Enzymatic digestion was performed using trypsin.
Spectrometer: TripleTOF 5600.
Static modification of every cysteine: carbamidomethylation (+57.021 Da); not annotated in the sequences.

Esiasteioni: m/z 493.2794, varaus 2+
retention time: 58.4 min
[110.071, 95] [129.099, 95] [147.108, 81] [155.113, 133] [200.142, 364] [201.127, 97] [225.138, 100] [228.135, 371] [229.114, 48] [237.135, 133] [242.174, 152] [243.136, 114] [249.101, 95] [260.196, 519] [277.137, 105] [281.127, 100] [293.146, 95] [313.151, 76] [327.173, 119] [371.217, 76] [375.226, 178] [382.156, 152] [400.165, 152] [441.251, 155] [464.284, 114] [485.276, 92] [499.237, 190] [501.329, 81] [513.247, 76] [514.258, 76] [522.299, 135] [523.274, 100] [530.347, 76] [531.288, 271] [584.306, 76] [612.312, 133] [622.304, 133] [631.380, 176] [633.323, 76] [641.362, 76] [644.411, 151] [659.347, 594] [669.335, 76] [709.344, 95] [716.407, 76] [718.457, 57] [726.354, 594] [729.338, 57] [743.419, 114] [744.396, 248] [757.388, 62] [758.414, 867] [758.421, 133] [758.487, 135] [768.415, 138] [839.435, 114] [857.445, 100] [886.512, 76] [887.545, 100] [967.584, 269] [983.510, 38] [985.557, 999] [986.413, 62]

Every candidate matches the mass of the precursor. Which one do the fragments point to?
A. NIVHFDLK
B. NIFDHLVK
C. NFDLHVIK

Chosen: A (NIVHFDLK).

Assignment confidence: near certain
Labelled peaks: immonium H at 110.07, a2+ at 200.14, b2+ at 228.14, y2+ at 260.20, y3+ at 375.23, int(HFD) at 400.17, int(HFDL) at 513.25, y4+ at 522.30, y5+ at 659.35, b6-NH3+ at 709.34, b6+ at 726.35, y6+ at 758.42, b7+ at 839.44